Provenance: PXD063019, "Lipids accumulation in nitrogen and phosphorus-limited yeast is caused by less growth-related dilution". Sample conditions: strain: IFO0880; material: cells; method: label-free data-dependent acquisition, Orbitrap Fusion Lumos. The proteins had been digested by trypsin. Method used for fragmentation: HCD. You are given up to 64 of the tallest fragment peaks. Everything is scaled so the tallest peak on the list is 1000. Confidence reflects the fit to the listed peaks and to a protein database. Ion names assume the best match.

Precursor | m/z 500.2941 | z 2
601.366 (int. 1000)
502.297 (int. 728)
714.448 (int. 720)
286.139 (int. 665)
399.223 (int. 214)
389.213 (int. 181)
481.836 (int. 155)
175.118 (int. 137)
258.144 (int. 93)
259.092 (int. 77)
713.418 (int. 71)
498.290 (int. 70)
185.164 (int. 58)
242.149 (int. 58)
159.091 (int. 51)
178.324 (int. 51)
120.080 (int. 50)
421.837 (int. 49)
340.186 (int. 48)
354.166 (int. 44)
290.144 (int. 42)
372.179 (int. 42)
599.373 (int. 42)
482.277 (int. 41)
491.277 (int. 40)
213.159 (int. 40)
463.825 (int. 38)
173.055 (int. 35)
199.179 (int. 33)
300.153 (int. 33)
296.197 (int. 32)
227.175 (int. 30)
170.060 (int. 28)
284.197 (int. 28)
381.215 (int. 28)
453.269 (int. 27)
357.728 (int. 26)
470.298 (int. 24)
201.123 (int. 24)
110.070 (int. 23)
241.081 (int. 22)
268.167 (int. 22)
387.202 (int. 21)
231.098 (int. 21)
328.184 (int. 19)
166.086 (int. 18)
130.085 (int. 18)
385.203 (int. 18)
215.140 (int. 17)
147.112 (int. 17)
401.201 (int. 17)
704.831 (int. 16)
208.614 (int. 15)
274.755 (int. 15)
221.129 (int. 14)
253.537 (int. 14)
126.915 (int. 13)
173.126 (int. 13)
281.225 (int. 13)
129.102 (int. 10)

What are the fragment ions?
175.118 y1 +R, 290.144 y2 +D, 389.213 y3 +V, 502.297 y4 +I, 601.366 y5 +V, 714.448 y6 +L, 357.728 y6++, 173.055 b2 +DG, 286.139 b3 +L, 399.223 b4 +L, 498.290 b5 +V, 381.215 b4-H2O, 258.144 a3, 470.298 a5, 185.164 internal LV-CO, 199.179 internal LL-CO, 213.159 internal LV, 227.175 internal LL, 284.197 internal GLL, 328.184 internal IVD

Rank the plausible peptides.
  DGLLVIVDR | 99%